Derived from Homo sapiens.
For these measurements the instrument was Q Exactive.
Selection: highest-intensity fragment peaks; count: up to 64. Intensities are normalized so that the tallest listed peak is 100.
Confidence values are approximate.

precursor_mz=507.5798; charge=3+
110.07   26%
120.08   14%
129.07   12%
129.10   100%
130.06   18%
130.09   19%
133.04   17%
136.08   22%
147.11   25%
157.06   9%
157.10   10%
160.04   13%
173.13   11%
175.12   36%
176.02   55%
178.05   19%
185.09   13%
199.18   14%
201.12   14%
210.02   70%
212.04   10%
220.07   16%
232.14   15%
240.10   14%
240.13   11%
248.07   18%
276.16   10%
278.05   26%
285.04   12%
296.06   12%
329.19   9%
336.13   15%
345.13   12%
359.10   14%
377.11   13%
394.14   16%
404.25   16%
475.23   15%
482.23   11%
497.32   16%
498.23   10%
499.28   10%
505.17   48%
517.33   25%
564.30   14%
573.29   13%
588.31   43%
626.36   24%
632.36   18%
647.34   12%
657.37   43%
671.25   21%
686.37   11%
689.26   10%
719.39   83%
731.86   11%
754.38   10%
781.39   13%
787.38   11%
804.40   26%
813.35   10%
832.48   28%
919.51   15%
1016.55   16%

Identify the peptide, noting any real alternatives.
* C(+57.02)SEQPSISDIKEK | 0.99

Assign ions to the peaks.
y1-H2O at 129.10 | y6 at 719.39 | b4 at 505.17 | y7 at 832.48 | y1 at 147.11 | y4 at 517.33 | b6-H2O at 671.25 | y1-NH3 at 130.09 | b2 at 248.07 | y5 at 632.36 | a1 at 133.04 | y3 at 404.25 | a2 at 220.07 | y9 at 1016.55 | y8 at 919.51 | b3-H2O at 359.10 | y10-NH3²⁺ at 564.30 | b3 at 377.11 | y2 at 276.16 | b6 at 689.26

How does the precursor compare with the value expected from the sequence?
The calculated m/z is 507.5802, so the error is -0.8 ppm.

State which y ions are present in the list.
y1, y2, y3, y4, y5, y6, y7, y8 and y9.